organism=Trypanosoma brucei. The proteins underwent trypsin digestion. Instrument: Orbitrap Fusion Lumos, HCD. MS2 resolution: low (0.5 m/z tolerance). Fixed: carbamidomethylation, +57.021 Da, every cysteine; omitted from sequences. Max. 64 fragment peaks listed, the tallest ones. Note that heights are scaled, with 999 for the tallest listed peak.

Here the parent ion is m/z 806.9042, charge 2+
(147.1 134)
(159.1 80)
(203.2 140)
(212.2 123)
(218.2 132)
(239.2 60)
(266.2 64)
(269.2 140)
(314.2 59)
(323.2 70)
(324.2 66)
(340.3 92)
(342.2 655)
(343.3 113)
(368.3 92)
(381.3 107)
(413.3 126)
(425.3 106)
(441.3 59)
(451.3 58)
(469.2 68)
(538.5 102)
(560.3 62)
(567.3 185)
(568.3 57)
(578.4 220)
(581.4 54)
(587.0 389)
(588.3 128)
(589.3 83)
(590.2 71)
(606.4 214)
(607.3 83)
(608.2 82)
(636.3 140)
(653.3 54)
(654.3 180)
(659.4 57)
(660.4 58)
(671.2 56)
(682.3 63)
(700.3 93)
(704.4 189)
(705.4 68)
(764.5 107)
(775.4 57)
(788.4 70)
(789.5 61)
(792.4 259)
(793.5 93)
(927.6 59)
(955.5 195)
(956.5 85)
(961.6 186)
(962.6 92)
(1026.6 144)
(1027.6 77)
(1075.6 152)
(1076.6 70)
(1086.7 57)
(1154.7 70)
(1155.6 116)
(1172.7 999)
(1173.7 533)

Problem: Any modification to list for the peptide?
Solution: Yes, it has cyclisation to pyroglutamate on the N-terminus.

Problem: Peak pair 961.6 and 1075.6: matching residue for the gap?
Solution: For a gap of 114.0, the match is asparagine (N), with residue mass 114.0.

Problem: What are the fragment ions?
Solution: 147.1 y1 +K, 218.2 y2 +A, 381.3 y3 +Y, 567.3 y4 +W, 704.4 y5 +H, 961.6 y8 +GVT, 1075.6 y9 +N, 1172.7 y10 +P, 587.0 y10^2+, 636.3 y11^2+ +V, 342.2 b3 +(pyro)-QVM, 441.3 b4 +V, 788.4 y6-NH3, 1154.7 y10-H2O, 1155.6 y10-NH3, 314.2 a3, 413.3 a4, 538.5 y9^2+ or b5, 159.1 Imm-W, 568.3 y4 isotope, 705.4 y5 isotope, 962.6 y8 isotope, 1076.6 y9 isotope, 1173.7 y10 isotope

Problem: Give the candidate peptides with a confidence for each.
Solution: {"(pyro)-QVMVPNGVTHWYAK": "99%"}

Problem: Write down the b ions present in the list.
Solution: b3 and b4.